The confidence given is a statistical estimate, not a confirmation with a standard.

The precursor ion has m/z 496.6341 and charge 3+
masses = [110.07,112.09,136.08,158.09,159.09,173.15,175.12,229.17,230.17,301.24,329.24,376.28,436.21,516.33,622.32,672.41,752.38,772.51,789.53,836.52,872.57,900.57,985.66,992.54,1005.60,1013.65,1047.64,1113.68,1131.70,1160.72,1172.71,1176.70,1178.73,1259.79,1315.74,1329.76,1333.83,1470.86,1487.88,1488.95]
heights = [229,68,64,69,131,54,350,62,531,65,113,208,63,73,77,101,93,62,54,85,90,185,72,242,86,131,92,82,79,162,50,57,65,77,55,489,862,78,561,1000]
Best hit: (+229.16)-K(+229.16)GQQLWNR - 0.90
Molecular formula: C61[13C]8H112N18[15N]2O16 | Precursor error: +2.0 ppm | Cleavages seen: 4 of 7 | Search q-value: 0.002 | Protein match: Leukocyte receptor cluster member 8 (LENG8, Q96PV6) | Residues: 217-224 | Species: Homo sapiens | Neutral mass: 1486.880 Da | Residues whose order the peaks leave open: K1-Q3, W6-N7
Assigned peaks: {"y1": 175.12, "b3": 772.51, "b4": 900.57, "b5": 1013.65, "y1-NH3": 158.09, "a4": 872.57, "a5": 985.66, "parent": 1487.88, "imm. R-NH3": 112.09, "imm. W": 159.09, "whole tag": 230.17}

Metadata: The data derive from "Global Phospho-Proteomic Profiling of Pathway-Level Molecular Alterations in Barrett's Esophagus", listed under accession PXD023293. The sample was prepared from Homo sapiens. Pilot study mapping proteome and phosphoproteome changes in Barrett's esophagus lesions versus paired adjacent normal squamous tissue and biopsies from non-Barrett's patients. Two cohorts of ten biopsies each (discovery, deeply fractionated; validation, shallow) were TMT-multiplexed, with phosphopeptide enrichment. Sample conditions: material: esophageal biopsy; multiplexed: Barrett's esophagus, paired adjacent normal and non-Barrett's control biopsies. Proteins were cut into peptides with trypsin. The measurements were made on Q Exactive HF-X. Note that fragments of known charge are reported as if singly charged.